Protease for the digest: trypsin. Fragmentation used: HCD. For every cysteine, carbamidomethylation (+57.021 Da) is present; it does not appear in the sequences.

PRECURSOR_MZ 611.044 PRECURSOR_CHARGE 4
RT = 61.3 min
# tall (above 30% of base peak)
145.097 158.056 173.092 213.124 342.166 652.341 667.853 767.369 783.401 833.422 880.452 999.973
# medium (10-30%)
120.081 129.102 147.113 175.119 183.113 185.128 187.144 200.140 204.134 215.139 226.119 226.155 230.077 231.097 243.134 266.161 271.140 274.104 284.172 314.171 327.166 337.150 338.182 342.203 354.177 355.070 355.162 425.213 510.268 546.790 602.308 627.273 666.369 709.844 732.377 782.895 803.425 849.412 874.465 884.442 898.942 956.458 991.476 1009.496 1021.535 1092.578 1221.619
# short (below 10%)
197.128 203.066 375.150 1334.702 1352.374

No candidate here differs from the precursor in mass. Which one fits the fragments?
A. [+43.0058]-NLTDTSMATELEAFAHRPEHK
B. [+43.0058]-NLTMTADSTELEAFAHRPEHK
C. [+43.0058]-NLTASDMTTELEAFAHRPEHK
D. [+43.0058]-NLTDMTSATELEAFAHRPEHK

C

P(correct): 0.99
Annotation: 158.056 [b1], 667.853 [y11 2+], 833.422 [y14 2+], 999.973 [y17 2+], 145.097 [int(TA-CO)], 783.401 [y13 2+ 13C], 173.092 [int(TA)], 782.895 [y13 2+], 874.465 [y7], 803.425 [y6], 284.172 [y2], 129.102 [y1-H2O], 546.790 [y9 2+], 732.377 [y12 2+], 602.308 [y10-H2O 2+], 898.942 [y15 2+], 956.458 [y16 2+], 510.268 [y4], 243.134 [int(EL)], 666.369 [y5], 1092.578 [y9], 1221.619 [y10], 1021.535 [y8], 314.171 [int(LEA)], 271.140 [b2], 215.139 [int(LT)], 354.177 [b3-H2O], 627.273 [b6-H2O], 231.097 [int(TE)], 274.104 [int(ASD)], 355.162 [b3-NH3], 120.081 [imm F], 147.113 [y1], 425.213 [b4-H2O], 266.161 [y2-H2O], 187.144 [int(LT-CO)], 203.066 [int(SD)], 375.150 [int(TASD)], 197.128 [int(LT-H2O)], 1334.702 [y11]